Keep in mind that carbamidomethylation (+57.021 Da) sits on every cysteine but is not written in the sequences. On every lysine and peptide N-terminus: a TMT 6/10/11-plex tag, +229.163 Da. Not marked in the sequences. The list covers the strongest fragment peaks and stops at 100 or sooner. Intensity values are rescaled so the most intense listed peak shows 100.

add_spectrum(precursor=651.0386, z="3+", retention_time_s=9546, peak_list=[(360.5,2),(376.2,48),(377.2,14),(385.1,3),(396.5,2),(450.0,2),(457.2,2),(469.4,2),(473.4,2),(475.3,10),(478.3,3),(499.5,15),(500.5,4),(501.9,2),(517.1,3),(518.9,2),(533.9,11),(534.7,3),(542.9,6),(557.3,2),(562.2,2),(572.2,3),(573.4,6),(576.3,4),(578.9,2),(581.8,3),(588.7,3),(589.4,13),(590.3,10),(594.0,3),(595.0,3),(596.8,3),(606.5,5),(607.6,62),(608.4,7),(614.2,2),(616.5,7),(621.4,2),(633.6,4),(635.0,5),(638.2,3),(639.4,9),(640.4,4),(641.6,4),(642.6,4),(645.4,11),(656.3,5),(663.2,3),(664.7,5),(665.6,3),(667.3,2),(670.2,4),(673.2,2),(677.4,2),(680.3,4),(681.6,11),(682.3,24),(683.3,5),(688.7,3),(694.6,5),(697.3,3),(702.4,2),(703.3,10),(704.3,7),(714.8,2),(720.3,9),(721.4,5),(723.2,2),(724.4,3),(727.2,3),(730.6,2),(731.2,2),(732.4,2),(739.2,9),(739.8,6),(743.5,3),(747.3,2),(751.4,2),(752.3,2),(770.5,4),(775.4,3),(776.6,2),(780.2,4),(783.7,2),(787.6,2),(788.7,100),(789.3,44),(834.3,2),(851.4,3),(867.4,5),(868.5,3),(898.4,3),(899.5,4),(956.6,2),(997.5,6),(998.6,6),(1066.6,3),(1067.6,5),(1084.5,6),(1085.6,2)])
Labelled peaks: y1 (376.2), y2 (475.3), y3 (589.4), y4 (720.3), y5 (867.4), b4 (656.3), b6 (898.4), b7 (997.5), b7(2+) (499.5), b8 (1084.5), b10(2+) (682.3), b11(2+) (739.2), b12(2+) (788.7), y4-17 (703.3), y9-18(2+) (639.4), b8-18(2+) (533.9), b9-18(2+) (607.6), precursor-18(3+) (645.4), y1 13C (377.2), y4 13C (721.4), y5 13C (868.5), b8 13C (1085.6)
First choice: LSEPLEVSFMNVK 0.99
Modified residues: only the fixed ones
Theoretical neutral mass: 1950.0902 Da
Precursor error: +1.9 ppm
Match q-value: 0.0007
Protein: Nesprin-1 (SYNE1, Q8NF91)
Protein positions: 731-743
Taxon: Homo sapiens
Residues whose order the peaks leave open: L1-P4, L5-E6

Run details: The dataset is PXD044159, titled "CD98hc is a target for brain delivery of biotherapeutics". The material is from Homo sapiens. Protein cleavage by trypsin. The fragmentation method was CID, and the measurements were made on Orbitrap Fusion. Fragment masses are of low resolution, good to about 0.5 m/z.